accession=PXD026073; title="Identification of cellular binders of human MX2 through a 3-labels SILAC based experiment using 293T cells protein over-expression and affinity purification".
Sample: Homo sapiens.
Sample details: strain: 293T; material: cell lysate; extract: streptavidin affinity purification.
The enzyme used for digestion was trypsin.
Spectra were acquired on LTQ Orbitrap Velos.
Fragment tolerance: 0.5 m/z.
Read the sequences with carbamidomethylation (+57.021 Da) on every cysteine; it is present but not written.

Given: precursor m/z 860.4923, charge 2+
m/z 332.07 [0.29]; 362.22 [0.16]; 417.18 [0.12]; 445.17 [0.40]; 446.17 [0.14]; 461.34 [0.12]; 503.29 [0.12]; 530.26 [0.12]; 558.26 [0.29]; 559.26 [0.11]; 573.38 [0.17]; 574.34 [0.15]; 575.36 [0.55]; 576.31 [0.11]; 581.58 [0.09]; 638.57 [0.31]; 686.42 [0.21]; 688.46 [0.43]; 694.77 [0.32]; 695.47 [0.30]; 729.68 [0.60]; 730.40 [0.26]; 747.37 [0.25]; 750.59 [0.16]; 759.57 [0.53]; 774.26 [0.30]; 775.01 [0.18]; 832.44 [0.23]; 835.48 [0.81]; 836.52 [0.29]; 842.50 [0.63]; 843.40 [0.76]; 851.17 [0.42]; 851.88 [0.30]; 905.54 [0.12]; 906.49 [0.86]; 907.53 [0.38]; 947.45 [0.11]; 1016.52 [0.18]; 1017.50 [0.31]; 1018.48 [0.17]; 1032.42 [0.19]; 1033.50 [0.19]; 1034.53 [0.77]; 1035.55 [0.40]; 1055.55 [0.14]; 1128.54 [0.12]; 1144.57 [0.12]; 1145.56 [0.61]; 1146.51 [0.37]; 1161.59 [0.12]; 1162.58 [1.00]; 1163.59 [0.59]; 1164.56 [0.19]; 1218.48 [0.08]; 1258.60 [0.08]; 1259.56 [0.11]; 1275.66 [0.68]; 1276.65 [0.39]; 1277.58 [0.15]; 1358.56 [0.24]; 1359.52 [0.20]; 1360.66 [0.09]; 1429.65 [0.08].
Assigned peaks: 362.22 -> y3 +AK[+8.0142]K[+8.0142] | 461.34 -> y4 +V | 575.36 -> y5 +N | 688.46 -> y6 +I | 835.48 -> y7 +F | 906.49 -> y8 +A | 1034.53 -> y9 +Q | 1162.58 -> y10 +Q | 1275.66 -> y11 +I | 638.57 -> y11^2+ | 694.77 -> y12^2+ +I | 759.57 -> y13^2+ +E | 332.07 -> b3 +AME | 445.17 -> b4 +I | 558.26 -> b5 +I | 686.42 -> b6 +Q | 1032.42 -> b9 +QAF | 1145.56 -> b10 +I | 1259.56 -> b11 +N | 1358.56 -> b12 +V | 1429.65 -> b13 +A | 750.59 -> y13-H2O^2+ | 1128.54 -> b10-NH3 | 417.18 -> a4 | 530.26 -> a5 | 851.17 -> precursor-H2O^2+ | 446.17 -> b4 isotope | 559.26 -> b5 isotope | 576.31 -> y5 isotope | 836.52 -> y7 isotope | 907.53 -> y8 isotope | 1035.55 -> y9 isotope | 1146.51 -> b10 isotope | 1163.59 -> y10 isotope | 1276.65 -> y11 isotope | 1359.52 -> b12 isotope
First choice: AMEIIQQAFINVAK[+8.0142]K[+8.0142] 99%
Formula: C65[13C]12H130N16[15N]4O21S | Calculated monoisotopic mass: 1718.9724 Da | Precursor mass error: -1.4 ppm | Bond coverage: 12 of 14 | Protein match: Interferon-induced GTP-binding protein Mx2 (MX2, P20592) | Protein positions: 523-537 | Species: Homo sapiens | Order not shown by the fragments: A1-M2